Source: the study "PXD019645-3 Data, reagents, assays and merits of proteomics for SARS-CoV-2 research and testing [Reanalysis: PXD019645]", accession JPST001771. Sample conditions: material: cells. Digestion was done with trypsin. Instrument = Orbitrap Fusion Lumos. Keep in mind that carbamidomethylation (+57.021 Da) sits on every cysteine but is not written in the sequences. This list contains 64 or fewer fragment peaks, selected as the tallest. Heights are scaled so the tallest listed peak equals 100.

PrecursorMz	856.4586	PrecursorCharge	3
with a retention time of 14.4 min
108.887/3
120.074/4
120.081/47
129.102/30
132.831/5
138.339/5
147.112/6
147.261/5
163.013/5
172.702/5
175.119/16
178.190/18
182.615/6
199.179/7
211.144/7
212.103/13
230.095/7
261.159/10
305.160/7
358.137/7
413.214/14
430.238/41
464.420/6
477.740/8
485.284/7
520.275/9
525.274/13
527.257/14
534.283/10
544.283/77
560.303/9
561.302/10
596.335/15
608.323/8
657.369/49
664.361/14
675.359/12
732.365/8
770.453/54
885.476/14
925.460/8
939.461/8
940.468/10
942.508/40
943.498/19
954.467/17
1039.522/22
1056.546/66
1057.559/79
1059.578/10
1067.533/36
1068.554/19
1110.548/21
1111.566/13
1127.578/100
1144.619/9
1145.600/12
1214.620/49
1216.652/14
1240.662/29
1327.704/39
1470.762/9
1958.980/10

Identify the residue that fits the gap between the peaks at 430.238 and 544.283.
For a gap of 114.045, the match is asparagine (N), with residue mass 114.043.

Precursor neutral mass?
2566.354 Da, calculated as (m/z − 1.00728) × 3.

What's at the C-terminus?
Residue: arginine (R).

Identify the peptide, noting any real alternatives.
KPLQEPCTIFLIANGDLINPASR [99%]

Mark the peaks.
F immonium (120.081); y1 (175.119); int PL (211.144); int NP (212.103); int IF (261.159); int ANGD (358.137); y4-NH3 (413.214); y4 (430.238); b8^2+ (477.740); b9-H2O^2+ (525.274); y5-NH3 (527.257); b9^2+ (534.283); y5 (544.283); b5 (596.335); y6 (657.369); b11^2+ (664.361); y7 (770.453); y8 (885.476); y9-NH3 (925.460); y9 (942.508); b8 (954.467); y10-NH3 (1039.522); y10 (1056.546); y11-NH3 (1110.548); y11 (1127.578); b21-H2O^2+ (1144.619); b10 (1214.620); y12 (1240.662); b11 (1327.704)

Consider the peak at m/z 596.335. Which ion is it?
The ion observed at m/z 596.335 is b5. It represents the first 5 residues (KPLQE), charge 1+.

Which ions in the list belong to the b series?
b5, b8, b9, b10 and b11.

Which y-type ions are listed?
y1, y4, y5, y6, y7, y8, y9, y10, y11 and y12.